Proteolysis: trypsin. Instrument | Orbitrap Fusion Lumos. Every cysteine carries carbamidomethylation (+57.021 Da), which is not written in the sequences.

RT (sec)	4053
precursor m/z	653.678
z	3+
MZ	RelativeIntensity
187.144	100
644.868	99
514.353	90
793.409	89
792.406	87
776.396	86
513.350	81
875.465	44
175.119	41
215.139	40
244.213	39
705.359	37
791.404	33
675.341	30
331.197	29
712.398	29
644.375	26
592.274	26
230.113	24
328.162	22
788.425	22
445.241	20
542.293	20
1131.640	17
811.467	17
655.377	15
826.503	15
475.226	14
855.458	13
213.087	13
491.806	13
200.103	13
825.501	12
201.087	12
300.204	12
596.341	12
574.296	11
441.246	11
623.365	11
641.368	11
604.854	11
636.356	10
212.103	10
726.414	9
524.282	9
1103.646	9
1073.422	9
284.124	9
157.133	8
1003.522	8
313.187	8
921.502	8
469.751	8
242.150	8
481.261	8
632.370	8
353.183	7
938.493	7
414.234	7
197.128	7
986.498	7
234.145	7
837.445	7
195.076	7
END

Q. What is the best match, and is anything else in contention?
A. TIAQQIAETQVALM(+15.99)NPSK 0.99

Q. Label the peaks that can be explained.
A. 187.14: a2, 197.13: b2-H2O, 215.14: b2, 234.15: y2, 313.19: y3-H2O, 328.16: int(AQQ), 331.20: y3, 353.18: y6++, 414.23: b4, 441.25: int(IAQQ), 445.24: y4, 524.28: b5-H2O, 542.29: b5, 592.27: y5, 655.38: b6, 705.36: y6, 712.40: y7-CH4SO, 726.41: b7, 776.40: y7, 811.47: y8-CH4SO, 855.46: b8, 875.47: y8, 938.49: b9-H2O, 986.50: y9-NH3, 1003.52: y9

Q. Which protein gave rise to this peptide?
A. 40S ribosomal protein S8 (EHI_009870, C4M0Q2), residues 153 to 170; it is shared, with other genes numbering 2.